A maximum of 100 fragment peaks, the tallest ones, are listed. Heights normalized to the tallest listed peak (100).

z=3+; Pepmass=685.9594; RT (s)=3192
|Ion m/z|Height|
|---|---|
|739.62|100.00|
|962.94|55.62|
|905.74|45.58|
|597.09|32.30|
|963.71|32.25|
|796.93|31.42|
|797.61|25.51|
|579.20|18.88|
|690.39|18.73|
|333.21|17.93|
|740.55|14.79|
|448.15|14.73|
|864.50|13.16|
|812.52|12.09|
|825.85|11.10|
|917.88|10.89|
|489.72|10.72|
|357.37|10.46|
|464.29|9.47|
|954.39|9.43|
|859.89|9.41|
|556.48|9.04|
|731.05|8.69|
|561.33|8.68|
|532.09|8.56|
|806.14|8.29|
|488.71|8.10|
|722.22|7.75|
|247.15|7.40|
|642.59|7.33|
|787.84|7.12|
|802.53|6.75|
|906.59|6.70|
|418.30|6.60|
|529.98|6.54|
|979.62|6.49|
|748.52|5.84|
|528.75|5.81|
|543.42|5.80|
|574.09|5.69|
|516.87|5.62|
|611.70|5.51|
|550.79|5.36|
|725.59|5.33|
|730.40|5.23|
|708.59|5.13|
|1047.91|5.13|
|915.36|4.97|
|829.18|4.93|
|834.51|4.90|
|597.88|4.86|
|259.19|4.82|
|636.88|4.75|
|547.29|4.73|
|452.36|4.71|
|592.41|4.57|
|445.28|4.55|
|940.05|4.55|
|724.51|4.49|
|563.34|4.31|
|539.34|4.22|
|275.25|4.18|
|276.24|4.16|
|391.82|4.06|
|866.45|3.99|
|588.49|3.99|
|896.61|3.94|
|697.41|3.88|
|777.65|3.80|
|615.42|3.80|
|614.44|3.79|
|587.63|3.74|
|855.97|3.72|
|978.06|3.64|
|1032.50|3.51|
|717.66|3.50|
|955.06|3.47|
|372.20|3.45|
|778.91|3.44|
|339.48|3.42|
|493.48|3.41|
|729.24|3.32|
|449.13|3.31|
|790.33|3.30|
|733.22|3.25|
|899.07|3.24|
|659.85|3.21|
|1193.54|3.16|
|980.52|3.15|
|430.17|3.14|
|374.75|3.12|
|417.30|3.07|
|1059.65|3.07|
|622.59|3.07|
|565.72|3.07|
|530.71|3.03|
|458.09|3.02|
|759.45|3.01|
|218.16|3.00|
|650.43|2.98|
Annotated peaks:
- y4+, 464.29
- y5+, 579.20
- y7+, 864.50
- y10+, 1193.54
- b2+, 275.25
- b4+, 563.34
- b6+, 748.52
- b8++, 488.71
- b10++, 597.09
- b12++, 739.62
- b13++, 796.93
- b14++, 825.85
- b15++, 905.74
- b16++, 962.94
- y5-H2O+, 561.33
Putative peptide: HHC[+57.0215]QGKDLTDWVDGC[+57.0215]DL
Confidence: very high, 99%
Modifications: carbamidomethylation on C3 and carbamidomethylation on C15
Chemical formula: C85H126N26O30S2
Calculated monoisotopic mass: 2054.8575 Da
Precursor mass error: -0.5 ppm
Backbone bonds with an ion: 11 of 16
Neutral mass: 2054.856 Da
Order not shown by the fragments: C3-Q4, G5-K6, T9-D10, W11-V12

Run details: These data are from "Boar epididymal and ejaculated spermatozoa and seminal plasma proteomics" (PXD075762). Sample organism: Sus scrofa domesticus. Conditions of this sample: strain: Pietrain; material: epididymal spermatozoa; health: mature fertile; fraction: gel band 18; extract: SDS extraction, SDS-PAGE in-gel tryptic digest. Proteins were cut into peptides with trypsin. MS2 spectra: CID, acquired on LTQ Orbitrap Velos. Fragments were measured at unit resolution, so match them within 0.5 m/z.